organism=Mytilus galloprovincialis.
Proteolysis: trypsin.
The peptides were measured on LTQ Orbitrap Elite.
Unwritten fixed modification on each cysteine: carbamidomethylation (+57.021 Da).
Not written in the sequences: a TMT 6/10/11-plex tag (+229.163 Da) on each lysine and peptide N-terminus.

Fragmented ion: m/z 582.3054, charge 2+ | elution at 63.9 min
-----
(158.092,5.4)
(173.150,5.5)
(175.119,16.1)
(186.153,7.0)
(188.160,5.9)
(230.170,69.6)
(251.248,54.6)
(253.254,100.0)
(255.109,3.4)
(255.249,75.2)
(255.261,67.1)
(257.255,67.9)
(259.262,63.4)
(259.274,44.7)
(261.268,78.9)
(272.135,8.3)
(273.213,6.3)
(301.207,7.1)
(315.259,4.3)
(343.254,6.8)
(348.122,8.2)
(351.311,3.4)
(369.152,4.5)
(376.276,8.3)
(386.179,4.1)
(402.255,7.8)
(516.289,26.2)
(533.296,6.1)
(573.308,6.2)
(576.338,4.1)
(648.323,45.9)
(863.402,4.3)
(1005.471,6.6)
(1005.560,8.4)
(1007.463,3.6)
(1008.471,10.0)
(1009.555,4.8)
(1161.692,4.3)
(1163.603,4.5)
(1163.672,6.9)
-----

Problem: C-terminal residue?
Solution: That is arginine (R).

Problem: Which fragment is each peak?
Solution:
* 175.119 = y1
* 516.289 = y4
* 863.402 = y7
* 301.207 = b1
* 402.255 = b2
* 533.296 = b3
* 648.323 = b4
* 158.092 = y1-NH3
* 272.135 = y2-NH3
* 386.179 = y3-NH3
* 273.213 = a1
* 1163.603 = prec
* 230.170 = cleaved tag

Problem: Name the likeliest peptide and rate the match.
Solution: ATMDINNR (0.99)

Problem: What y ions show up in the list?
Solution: y1, y4 and y7.

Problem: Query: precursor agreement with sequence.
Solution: The error is -0.4 ppm, given a calculated m/z of 582.3056.